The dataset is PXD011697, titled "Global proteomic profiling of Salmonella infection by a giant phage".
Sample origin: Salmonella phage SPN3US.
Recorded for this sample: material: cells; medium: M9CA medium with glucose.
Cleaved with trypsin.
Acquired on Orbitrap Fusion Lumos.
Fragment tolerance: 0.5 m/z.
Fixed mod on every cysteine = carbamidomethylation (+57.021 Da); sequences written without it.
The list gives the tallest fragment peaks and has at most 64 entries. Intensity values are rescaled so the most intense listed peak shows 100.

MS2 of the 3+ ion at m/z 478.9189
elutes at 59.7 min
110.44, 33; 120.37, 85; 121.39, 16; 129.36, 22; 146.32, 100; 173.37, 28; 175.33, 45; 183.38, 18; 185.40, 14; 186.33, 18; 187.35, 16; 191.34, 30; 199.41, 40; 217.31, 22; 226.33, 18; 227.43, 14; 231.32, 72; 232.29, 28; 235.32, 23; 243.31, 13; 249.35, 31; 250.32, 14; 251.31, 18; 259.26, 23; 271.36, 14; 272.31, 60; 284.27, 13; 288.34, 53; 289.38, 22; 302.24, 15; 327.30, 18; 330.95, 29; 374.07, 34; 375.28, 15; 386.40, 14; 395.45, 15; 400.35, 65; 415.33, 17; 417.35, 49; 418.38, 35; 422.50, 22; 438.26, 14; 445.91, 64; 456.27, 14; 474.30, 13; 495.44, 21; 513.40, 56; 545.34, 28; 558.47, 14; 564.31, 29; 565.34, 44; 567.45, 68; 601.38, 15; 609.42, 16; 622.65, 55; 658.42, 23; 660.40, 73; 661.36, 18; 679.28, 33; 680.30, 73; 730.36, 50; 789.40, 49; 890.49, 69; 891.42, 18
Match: [+42.0106]-MQGSVTEFLKPR, 99%
PTMs: acetylation on the N-terminus
Chemical formula: C63H103N17O19S
Explained intensity: 36%
Bond coverage: 8 of 11
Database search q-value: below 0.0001
Precursor neutral mass: 1433.735 Da
Stretches of unproven order: M1-Q2, G3-V5
Fragment assignments: {"175.33": "y1", "272.31": "y2", "400.35": "y3", "513.40": "y4", "660.40": "y5", "789.40": "y6", "395.45": "y6++", "890.49": "y7", "445.91": "y7++", "567.45": "y10++", "302.24": "b2", "545.34": "b5", "495.44": "y8++ or y4-H2O", "120.37": "immonium F", "661.36": "y5 isotope", "891.42": "y7 isotope"}